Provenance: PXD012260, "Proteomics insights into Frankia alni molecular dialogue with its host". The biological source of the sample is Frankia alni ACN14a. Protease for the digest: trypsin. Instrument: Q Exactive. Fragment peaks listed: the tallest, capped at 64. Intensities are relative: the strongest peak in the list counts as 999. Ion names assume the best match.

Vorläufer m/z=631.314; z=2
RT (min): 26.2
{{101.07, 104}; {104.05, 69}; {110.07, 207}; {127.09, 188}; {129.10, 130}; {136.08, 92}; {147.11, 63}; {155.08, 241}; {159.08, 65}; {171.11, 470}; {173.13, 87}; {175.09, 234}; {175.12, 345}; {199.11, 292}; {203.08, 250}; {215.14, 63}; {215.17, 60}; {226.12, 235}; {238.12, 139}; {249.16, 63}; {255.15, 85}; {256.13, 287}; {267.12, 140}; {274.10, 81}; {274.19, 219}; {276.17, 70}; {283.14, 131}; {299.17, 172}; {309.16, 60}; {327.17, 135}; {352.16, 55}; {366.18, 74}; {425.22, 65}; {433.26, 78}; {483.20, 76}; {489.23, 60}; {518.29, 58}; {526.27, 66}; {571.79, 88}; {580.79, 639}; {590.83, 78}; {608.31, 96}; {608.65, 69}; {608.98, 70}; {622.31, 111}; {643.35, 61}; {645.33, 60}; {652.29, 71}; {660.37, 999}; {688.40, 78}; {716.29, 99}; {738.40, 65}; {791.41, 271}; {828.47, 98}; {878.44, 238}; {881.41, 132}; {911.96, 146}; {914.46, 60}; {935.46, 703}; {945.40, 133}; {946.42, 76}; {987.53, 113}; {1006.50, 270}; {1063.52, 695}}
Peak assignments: 175.12 (y1), 276.17 (y2), 660.37 (y6), 791.41 (y7), 878.44 (y8), 935.46 (y9), 1006.50 (y10), 1063.52 (y11), 580.79 (y12++), 199.11 (b2), 256.13 (b3), 327.17 (b4), 571.79 (y12-H2O++), 238.12 (b3-H2O), 309.16 (b4-H2O), 366.18 (b5-H2O), 171.11 (a2), 299.17 (a4), 622.31 (parent-H2O++), 127.09 (int. PG-CO), 155.08 (int. PG), 226.12 (int. PGA), 283.14 (int. PGAG), 104.05 (imm. M)
Best candidate: TPGAGSMPTSVTR
Confidence: very high
Other contenders: -
Mods: none
Formula: C51H88N16O19S
Share of listed intensity explained: 64%
Source protein: Short-chain dehydrogenase/reductase SDR (FRAAL1958, Q0RPC5)
Residues: 145-157
Taxon: Frankia alni
Observed mass: 1260.613 Da
Order not fixed by the main ion series: P8-V11